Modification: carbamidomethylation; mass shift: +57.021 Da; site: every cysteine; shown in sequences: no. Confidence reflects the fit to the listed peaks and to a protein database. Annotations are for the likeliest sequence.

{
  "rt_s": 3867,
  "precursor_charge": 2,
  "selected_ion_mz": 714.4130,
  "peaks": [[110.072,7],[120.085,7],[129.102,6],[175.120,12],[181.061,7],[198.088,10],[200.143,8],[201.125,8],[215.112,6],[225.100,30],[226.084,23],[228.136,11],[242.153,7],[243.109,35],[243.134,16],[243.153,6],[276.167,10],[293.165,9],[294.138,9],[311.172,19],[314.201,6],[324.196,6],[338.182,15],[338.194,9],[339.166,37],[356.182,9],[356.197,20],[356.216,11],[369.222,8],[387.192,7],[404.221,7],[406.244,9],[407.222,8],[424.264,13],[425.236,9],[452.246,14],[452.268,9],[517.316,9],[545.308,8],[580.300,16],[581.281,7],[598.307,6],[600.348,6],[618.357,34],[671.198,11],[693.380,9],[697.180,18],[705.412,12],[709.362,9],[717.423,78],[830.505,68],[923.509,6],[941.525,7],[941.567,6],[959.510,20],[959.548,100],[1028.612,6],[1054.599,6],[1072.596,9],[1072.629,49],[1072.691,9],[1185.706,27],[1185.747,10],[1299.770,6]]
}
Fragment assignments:
y1 175.120
y2 276.167
y3 404.221
y4 517.316
y5 618.357
y6 717.423
y7 830.505
y8 959.548
y9 1072.629
y10 1185.706
y11 1299.770
b2 243.109
b3 356.197
y3-NH3 387.192
y5-H2O 600.348
y8-H2O 941.525
b2-H2O 225.100
b2-NH3 226.084
b3-H2O 338.182
b3-NH3 339.166
b4-NH3 452.246
b5-H2O 580.300
b5-NH3 581.281
b6-H2O 693.380
a2 215.112
prec-H2O 2+ 705.412
internal-VT 201.125
internal-NL 228.136
internal-LE 243.134
internal-LLE 356.216
Match: QNLLEIVTLQTR, 99%
Formula: C62H110N18O20
Calculated mass: 1426.8144 Da
Explained intensity: 70%
Bonds covered: 11 of 11
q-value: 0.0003
Protein match: Coiled-coil domain-containing protein 40 (Ccdc40, Q8BI79)

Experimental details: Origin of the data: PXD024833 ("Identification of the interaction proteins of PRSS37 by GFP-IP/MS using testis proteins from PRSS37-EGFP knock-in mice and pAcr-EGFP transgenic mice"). Organism of origin: Mus musculus. The study seeks interaction partners of the testis serine protease PRSS37. GFP immunoprecipitations from testis lysates of PRSS37-EGFP knock-in heterozygous mice (three) were compared with those from pAcr-EGFP transgenic mice (three), which served as negative controls for nonspecific binding to anti-GFP beads. Testis lysates immunoprecipitated with anti-GFP mAb magnetic beads; SDS elution, TCA precipitation, reduction/alkylation, trypsin digestion; nanoLC C18 90 min gradient on TripleTOF 5600, IDA mode. Conditions of this sample: material: testis; genotype: pAcr-EGFP transgenic; extract: anti-GFP immunoprecipitation. The protein sample was treated with trypsin for digestion. Instrument = TripleTOF 5600.